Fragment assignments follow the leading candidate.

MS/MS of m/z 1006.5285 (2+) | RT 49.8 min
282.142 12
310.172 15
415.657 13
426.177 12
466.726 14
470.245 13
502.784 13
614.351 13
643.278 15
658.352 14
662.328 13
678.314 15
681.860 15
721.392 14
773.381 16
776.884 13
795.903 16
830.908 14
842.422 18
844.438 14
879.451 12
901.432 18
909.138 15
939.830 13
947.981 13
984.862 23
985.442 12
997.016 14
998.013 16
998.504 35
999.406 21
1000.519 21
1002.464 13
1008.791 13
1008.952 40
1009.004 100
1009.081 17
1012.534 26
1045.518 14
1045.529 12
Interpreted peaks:
mz,ion
310.172,y2
773.381,b7
842.422,y7
901.432,b8
998.013,p-17^2
1012.534,y9
Ranked matches:
* AALKEEMQVGLNAYALYK - long shot
* AALKEEMQVGINAYALYK - long shot
Leucine and isoleucine cannot be told apart here.
Observed mass: 2011.042 Da

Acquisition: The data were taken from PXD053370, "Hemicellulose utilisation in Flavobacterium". The analysed material came from Flavobacterium sp. F52. Experimental condition: strain: DSM2064 (UW101); material: whole cells; medium: minimal A medium with glucose. The peptides come from proteins digested with trypsin. The measurements were made on Orbitrap Fusion.